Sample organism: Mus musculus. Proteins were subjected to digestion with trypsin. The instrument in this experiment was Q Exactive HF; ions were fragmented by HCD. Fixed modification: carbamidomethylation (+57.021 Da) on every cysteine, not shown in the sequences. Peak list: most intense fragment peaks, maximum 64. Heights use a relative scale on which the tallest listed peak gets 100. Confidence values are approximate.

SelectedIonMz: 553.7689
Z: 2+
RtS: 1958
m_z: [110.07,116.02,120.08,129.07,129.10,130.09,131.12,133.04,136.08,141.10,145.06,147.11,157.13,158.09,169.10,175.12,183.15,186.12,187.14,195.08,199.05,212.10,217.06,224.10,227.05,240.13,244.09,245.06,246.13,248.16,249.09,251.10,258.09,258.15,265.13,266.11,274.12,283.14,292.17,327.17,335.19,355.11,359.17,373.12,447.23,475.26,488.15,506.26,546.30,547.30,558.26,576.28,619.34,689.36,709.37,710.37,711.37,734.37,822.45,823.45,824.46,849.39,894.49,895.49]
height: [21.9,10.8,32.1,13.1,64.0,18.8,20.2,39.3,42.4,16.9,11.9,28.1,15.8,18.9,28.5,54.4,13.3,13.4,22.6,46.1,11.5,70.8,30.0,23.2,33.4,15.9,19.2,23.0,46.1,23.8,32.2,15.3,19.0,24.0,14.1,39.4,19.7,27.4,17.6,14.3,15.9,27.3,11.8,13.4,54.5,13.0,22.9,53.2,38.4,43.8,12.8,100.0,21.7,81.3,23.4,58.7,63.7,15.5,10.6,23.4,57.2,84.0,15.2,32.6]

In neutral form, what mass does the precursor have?
1105.523 Da, found by subtracting 1.00728 from the m/z and multiplying the difference by 2.

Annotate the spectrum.
y1 +R 175.12
y4 +ANS 447.23
y5 +E 576.28
y6 +I 689.36
y7 +C 849.39
b2 +SG 145.06
b3 +L 258.15
y1-NH3 158.09
y3-NH3 359.17
y5-H2O 558.26
b3-H2O 240.13
Imm-C(cam) 133.04

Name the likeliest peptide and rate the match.
SGLCIEANSR, probability 0.99
Apparently also in the isolation window: NPALYASNVR (2+), giving b2 212.10, b3 283.14, y4 475.26, y5 546.30, y6 709.37, y7 822.45